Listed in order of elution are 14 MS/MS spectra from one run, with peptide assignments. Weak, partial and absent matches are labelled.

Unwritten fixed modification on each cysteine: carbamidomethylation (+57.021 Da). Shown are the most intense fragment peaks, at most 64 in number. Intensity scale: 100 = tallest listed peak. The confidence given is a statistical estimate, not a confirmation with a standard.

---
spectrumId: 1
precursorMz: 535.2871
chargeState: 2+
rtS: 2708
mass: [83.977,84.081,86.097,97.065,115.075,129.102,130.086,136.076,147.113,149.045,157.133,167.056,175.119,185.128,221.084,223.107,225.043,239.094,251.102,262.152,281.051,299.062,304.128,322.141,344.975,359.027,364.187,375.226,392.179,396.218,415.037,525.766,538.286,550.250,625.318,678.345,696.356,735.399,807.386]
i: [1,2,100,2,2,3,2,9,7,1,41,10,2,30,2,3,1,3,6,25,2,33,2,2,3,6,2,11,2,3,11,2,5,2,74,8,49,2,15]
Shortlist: unknown
Neutral mass: 1068.560 Da

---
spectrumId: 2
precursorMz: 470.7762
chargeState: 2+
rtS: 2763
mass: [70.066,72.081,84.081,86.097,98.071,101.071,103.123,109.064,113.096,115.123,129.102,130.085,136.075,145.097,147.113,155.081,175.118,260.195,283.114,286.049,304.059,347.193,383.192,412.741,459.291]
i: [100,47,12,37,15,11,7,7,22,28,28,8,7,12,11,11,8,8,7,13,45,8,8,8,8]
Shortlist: unassigned
Neutral mass: 939.538 Da

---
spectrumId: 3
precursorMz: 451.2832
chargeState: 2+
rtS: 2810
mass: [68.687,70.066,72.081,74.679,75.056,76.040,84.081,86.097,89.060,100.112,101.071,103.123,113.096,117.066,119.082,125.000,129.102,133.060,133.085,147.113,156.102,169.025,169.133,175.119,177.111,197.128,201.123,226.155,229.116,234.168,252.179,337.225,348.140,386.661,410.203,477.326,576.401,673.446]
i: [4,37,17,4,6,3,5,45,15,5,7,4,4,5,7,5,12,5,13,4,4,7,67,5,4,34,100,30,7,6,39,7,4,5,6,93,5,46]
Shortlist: unknown
Neutral mass: 900.552 Da

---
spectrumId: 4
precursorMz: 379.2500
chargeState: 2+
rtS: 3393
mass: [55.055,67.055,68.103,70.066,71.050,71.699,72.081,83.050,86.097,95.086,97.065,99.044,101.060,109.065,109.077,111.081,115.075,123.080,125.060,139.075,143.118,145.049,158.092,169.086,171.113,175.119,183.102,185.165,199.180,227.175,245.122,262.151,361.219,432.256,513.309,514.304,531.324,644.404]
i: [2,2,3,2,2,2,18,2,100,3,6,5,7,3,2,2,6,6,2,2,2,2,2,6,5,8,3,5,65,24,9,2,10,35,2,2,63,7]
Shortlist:
* LLVAVSR (confidence 0.95)
Intensity explained: 83% | Cleavages seen: 6 of 6 | Neutral mass: 756.485 Da
Explained peaks:
72.081 imm. V
86.097 imm. L/I
143.118 internal VA-CO
158.092 y1-NH3
171.113 internal VA
175.119 y1
199.180 a2
227.175 b2
245.122 y2-NH3
262.151 y2
361.219 y3
432.256 y4
513.309 y5-H2O
531.324 y5
644.404 y6

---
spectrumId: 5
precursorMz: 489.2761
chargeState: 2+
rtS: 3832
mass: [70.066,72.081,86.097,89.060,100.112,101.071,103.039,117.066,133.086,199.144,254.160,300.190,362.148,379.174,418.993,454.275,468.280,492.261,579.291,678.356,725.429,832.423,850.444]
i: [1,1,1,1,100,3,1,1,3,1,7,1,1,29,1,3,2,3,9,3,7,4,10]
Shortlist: unidentified
Neutral mass: 976.538 Da

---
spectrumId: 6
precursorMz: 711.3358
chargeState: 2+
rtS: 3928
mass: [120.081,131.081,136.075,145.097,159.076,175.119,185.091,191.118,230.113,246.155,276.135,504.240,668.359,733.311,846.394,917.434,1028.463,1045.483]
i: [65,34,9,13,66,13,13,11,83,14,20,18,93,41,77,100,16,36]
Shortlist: unknown
Neutral mass: 1420.657 Da

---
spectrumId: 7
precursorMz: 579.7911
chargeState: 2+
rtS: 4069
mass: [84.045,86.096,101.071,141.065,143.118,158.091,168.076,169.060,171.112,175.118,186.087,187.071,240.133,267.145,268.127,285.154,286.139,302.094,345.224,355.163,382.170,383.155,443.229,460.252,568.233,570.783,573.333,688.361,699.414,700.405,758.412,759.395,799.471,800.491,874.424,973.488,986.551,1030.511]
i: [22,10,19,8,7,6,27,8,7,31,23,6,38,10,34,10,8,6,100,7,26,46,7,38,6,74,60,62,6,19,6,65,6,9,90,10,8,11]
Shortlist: no confident match
Neutral mass: 1157.568 Da

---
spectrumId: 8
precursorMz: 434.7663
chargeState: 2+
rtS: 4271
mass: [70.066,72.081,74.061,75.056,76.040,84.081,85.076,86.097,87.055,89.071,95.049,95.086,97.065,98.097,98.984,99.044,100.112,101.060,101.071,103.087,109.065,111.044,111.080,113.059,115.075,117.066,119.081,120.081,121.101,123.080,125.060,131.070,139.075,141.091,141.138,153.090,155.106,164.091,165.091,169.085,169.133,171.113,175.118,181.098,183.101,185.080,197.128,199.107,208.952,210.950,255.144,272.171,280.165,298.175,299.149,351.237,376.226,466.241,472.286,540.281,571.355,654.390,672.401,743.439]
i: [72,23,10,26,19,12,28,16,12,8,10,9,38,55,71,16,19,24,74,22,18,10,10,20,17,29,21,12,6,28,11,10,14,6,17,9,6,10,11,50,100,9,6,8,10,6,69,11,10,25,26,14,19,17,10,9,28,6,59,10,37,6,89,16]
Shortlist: no confident match
Neutral mass: 867.518 Da

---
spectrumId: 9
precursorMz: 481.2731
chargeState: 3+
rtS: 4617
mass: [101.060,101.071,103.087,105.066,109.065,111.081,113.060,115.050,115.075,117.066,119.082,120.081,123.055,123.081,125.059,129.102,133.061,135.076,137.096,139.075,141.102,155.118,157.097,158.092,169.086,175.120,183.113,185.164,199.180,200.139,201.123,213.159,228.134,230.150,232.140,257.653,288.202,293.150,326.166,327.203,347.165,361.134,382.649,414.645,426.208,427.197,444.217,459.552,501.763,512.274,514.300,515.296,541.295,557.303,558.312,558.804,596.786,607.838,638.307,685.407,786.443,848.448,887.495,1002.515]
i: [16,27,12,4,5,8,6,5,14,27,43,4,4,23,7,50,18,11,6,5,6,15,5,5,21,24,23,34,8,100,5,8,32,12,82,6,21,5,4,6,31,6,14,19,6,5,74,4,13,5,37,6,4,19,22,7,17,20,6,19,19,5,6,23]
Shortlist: not identified
Neutral mass: 1440.797 Da

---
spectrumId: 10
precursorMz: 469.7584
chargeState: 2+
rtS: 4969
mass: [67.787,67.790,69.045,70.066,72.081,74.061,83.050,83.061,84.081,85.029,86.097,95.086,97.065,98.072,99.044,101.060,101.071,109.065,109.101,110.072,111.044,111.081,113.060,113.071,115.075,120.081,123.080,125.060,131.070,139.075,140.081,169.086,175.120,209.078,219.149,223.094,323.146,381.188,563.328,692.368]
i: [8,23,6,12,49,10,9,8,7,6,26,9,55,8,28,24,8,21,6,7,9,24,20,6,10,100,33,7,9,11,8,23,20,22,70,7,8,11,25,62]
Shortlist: unknown
Neutral mass: 937.502 Da

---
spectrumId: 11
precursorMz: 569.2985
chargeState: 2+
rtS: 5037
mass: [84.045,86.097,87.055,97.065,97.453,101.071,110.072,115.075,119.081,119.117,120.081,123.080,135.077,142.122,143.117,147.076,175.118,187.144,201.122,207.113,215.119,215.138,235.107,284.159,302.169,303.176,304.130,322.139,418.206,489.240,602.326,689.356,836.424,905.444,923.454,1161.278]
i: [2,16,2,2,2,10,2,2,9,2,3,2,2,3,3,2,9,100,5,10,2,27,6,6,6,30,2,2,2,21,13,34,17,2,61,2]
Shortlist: no peptide assigned
Neutral mass: 1136.582 Da

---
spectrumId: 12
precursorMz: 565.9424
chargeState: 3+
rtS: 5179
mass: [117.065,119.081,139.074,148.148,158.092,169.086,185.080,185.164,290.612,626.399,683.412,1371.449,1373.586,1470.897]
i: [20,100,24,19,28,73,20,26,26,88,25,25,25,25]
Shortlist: unidentified
Neutral mass: 1694.805 Da

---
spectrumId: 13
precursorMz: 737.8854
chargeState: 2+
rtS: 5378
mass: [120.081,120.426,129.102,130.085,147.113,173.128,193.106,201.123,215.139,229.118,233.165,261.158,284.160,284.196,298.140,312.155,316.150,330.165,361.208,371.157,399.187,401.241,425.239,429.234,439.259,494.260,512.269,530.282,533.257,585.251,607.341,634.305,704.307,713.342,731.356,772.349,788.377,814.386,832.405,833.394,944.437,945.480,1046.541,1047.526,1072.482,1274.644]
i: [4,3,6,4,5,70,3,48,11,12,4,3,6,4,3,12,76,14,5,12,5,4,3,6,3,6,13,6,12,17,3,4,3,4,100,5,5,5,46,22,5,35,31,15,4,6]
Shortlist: unidentified
Neutral mass: 1473.756 Da

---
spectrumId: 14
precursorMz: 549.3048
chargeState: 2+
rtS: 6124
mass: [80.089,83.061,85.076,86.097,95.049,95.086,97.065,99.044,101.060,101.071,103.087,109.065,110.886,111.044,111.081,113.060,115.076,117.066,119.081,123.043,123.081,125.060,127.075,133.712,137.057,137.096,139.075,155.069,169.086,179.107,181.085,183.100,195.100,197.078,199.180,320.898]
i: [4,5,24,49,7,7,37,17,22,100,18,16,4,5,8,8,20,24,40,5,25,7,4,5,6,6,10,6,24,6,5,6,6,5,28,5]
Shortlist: unassigned
Neutral mass: 1096.595 Da

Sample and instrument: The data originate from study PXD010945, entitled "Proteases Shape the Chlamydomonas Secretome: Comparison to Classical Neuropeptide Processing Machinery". The sample was sourced from Chlamydomonas reinhardtii. Sample conditions: material: soluble secretome of mating gametes; extract: SDS-PAGE gel slice, tryptic digest. The peptides result from digestion with trypsin. The measurements were made on Orbitrap Fusion.